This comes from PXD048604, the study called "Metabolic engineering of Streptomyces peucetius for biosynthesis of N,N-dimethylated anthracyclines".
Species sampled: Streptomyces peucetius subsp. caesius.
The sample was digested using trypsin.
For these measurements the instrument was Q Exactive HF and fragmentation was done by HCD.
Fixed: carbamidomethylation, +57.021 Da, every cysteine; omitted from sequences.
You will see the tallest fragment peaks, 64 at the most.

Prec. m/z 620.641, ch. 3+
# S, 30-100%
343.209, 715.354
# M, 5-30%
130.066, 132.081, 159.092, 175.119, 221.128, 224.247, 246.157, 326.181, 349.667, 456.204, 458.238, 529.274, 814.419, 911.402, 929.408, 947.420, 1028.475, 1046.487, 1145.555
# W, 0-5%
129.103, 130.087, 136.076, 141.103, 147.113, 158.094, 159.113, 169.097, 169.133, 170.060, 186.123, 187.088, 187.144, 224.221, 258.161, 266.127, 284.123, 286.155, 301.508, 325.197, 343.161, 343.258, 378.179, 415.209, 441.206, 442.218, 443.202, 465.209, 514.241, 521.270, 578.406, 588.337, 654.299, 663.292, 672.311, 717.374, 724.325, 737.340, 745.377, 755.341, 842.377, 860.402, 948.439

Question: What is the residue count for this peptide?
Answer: Number of residues: 18.

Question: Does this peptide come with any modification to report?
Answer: No modifications to list.

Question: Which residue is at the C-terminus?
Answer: R, that is, arginine.

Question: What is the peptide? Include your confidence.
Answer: TFGHAGTTSSVVWADPAR
Confidence: 99%

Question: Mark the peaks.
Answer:
y(1) 175.119
y(2) 246.157
y(3) 343.209
y(4) 458.238
y(5) 529.274
y(6) 715.354
y(7) 814.419
b(4) 443.202
b(5) 514.241
b(7) 672.311
b(9) 860.402
b(10) 947.420
b(11) 1046.487
b(12) 1145.555
y(1)-NH3 158.094
y(3)-H2O 325.197
y(3)-NH3 326.181
y(4)-NH3 441.206
y(6)-NH3++ 349.667
b(7)-H2O 654.299
b(8)-H2O 755.341
b(8)-H2O++ 378.179
b(9)-H2O 842.377
b(10)-H2O 929.408
b(10)-H2O++ 465.209
b(11)-H2O 1028.475
a(2) 221.128
a(4) 415.209
internal PA-CO 141.103
internal PA 169.097
internal VW-CO 258.161
internal GHA 266.127
internal ADP 284.123
internal VW 286.155
imm W 159.092

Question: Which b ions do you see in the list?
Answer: b4, b5, b7, b9, b10, b11 and b12.

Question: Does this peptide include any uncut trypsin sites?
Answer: Missed cleavages: none.

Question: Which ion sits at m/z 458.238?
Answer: The peak at m/z 458.238 is the ion y(4), which here means the last 4 residues (DPAR), charge 1+.